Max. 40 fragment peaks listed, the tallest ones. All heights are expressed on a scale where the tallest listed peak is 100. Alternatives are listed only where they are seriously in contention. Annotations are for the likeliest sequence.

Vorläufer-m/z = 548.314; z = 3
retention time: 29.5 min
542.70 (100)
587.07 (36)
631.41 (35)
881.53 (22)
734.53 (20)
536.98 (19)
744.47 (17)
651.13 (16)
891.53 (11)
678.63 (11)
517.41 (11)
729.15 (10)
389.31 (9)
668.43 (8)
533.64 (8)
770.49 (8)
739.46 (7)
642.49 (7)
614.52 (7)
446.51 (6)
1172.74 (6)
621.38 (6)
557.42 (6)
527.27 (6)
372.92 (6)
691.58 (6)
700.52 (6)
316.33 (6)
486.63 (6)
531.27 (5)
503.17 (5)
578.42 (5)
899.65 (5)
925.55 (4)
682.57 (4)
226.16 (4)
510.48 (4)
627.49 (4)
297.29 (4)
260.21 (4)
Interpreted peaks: 389.31 = y3 +VDR; 517.41 = y4 +K; 631.41 = y5 +N; 316.33 = y5^2; 744.47 = y6 +I; 372.92 = y6^2; 891.53 = y7 +F; 446.51 = y7^2; 1172.74 = y10 +PAL; 587.07 = y10^2; 651.13 = y11^2 +K; 700.52 = y12^2 +V; 729.15 = y13^2 +G; 899.65 = b8; 691.58 = y12-18^2; 226.16 = b2-18; 621.38 = b6-18; 881.53 = b8-18; 668.43 = b12-18^2; 542.70 = precursor-18^3
Matches:
  E[+57.0215]GVKPALFINKVDR	about even
  [+57.0215]-EGVKPALFINKVDR	about even
Same sequence; the site is what is uncertain.
Precursor neutral mass: 1641.920 Da

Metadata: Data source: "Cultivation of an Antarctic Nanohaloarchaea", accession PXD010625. Sample conditions: run type: fraction series; organism: Candidatus Nanohaloarchaeum antarcticus with Halorubrum lacusprofundi (enrichment co-culture); material: cells (whole cell protein extract); extract: SDS-PAGE gel slice, in-gel trypsin digest; fraction: gel slice 95-175 kDa. Proteolysis was carried out with trypsin. Instrument for these spectra: Orbitrap Fusion Lumos. MS2 resolution: low (0.5 m/z tolerance).